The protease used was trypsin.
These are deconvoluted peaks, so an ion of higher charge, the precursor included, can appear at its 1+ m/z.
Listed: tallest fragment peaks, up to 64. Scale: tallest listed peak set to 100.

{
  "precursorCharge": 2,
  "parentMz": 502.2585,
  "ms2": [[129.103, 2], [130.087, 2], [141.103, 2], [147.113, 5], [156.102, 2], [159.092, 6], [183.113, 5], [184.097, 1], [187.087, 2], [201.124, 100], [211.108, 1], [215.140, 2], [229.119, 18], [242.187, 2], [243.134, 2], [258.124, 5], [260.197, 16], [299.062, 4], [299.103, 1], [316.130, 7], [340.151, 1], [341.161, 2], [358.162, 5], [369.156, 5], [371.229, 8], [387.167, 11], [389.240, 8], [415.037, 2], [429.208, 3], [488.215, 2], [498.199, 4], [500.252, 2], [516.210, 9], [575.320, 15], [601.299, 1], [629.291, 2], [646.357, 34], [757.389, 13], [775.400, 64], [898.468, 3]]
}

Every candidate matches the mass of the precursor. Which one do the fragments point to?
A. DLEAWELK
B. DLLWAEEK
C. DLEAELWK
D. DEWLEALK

DLEAWELK, choice A.

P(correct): 99%
Fragment matches:
129.103: y_1-H2O
130.087: y_1-NH3
147.113: y_1
159.092: imm. W
201.124: a_2
211.108: b_2-H2O
215.140: int(LE-CO)
229.119: b_2
242.187: y_2-H2O
243.134: int(LE)
258.124: int(AW)
260.197: y_2
316.130: int(WE)
340.151: b_3-H2O
358.162: b_3
369.156: int(EAW-H2O)
371.229: y_3-H2O
387.167: int(EAW)
389.240: y_3
500.252: int(LEAW)
516.210: int(EAWE)
575.320: y_4
646.357: y_5
757.389: y_6-H2O
775.400: y_6